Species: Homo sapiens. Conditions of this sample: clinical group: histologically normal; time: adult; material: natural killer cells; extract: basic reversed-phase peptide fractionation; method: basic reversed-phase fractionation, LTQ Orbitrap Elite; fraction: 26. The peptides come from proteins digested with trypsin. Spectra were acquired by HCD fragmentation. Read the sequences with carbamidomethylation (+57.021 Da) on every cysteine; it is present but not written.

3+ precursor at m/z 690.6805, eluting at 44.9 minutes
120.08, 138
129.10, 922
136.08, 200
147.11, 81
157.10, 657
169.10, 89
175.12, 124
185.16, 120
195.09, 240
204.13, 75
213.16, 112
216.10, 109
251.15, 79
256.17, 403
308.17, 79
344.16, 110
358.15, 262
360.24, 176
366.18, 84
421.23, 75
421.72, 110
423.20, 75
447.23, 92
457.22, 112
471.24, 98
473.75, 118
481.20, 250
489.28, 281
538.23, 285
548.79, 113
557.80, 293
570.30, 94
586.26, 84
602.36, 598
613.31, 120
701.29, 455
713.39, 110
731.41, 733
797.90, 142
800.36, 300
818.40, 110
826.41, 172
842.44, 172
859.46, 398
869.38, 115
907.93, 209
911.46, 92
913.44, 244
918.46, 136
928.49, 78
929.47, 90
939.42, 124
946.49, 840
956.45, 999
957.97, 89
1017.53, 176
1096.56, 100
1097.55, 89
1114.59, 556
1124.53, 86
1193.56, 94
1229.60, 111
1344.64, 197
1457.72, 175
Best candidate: [Carbamyl]-IVYGHLDDPASQEIERGK
Estimated probability: 0.99
Calculated monoisotopic mass: 2069.0178 Da | Share of listed intensity explained: 79% | Backbone bonds with an ion: 17 of 17 | Organism: Homo sapiens | Precursor neutral mass: 2069.020 Da | Residues whose order the peaks leave open: none
Ions assigned: [(147.11, "y1"), (204.13, "y2"), (360.24, "y3"), (489.28, "y4"), (602.36, "y5"), (731.41, "y6"), (859.46, "y7"), (946.49, "y8"), (473.75, "y8^2+"), (1017.53, "y9"), (1114.59, "y10"), (557.80, "y10^2+"), (1229.60, "y11"), (1344.64, "y12"), (1457.72, "y13"), (797.90, "y14^2+"), (826.41, "y15^2+"), (907.93, "y16^2+"), (157.10, "b1"), (256.17, "b2"), (613.31, "b5"), (956.45, "b8"), (1124.53, "b10"), (713.39, "y6-H2O"), (842.44, "y7-NH3"), (421.23, "y7-H2O^2+"), (421.72, "y7-NH3^2+"), (928.49, "y8-H2O"), (929.47, "y8-NH3"), (1097.55, "y10-NH3"), (548.79, "y10-H2O^2+"), (1193.56, "b11-H2O"), (129.10, "a1"), (169.10, "internal-PA"), (195.09, "internal-GH"), (216.10, "internal-SQ"), (251.15, "internal-HL"), (308.17, "internal-GHL"), (358.15, "internal-YGH"), (366.18, "internal-HLD"), (423.20, "internal-GHLD"), (457.22, "internal-VYGH"), (471.24, "internal-YGHL"), (481.20, "internal-HLDD"), (136.08, "imm. Y")]